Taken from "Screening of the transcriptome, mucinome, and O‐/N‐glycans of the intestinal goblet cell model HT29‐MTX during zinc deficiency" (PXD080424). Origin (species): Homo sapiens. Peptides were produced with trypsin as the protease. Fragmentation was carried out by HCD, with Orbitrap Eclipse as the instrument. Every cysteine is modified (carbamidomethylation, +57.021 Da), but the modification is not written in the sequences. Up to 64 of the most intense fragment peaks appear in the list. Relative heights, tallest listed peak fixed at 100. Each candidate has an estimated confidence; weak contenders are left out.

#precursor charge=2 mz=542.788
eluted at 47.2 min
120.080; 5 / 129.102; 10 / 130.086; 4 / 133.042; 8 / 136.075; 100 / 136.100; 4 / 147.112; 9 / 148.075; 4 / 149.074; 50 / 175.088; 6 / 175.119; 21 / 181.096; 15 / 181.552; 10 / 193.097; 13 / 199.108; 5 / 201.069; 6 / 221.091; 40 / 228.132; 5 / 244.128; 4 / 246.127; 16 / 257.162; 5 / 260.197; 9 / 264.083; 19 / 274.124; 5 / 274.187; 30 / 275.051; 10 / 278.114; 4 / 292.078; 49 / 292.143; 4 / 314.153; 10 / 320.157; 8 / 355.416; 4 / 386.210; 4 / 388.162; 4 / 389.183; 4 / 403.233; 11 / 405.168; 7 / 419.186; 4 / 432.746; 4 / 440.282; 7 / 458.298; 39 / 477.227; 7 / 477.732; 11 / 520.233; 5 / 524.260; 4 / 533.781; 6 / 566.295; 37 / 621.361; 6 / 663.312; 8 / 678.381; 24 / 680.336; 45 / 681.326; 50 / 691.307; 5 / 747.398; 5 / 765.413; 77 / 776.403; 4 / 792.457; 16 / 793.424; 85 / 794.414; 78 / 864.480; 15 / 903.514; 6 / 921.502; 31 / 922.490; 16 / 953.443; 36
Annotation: 147.112 [y1 +K]; 260.197 [y2 +L]; 458.298 [y4 +PT]; 621.361 [y5 +Y]; 678.381 [y6 +G]; 765.413 [y7 +S]; 864.480 [y8 +V]; 432.746 [y8^2+]; 921.502 [y9 +G]; 221.091 [b2 +YG]; 320.157 [b3 +V]; 129.102 [y1-H2O]; 130.086 [y1-NH3]; 440.282 [y4-H2O]; 747.398 [y7-H2O]; 389.183 [b4-H2O]; 193.097 [a2]; 533.781 [precursor-H2O^2+]; 244.128 [int(GVS)]; 136.075 [imm Y]
Ranked matches:
1. YGVSGYPTLK, almost certain, 99%
PTMs: none
Formula: C51H77N11O15
Backbone bonds with an ion: 8 of 9
Protein match: Protein disulfide-isomerase A3 (PDIA3, P30101)
Position in protein: 95-104
Organism: Homo sapiens
Precursor neutral mass: 1083.561 Da
Residues whose order the peaks leave open: P7-T8
Looks chimeric with: MCLNYEVR (2+), giving 175.119 [y1]; 274.187 [y2]; 292.078 [b2]; 403.233 [y3]; 566.295 [y4]; 680.336 [y5]; 793.424 [y6]; 953.443 [y7]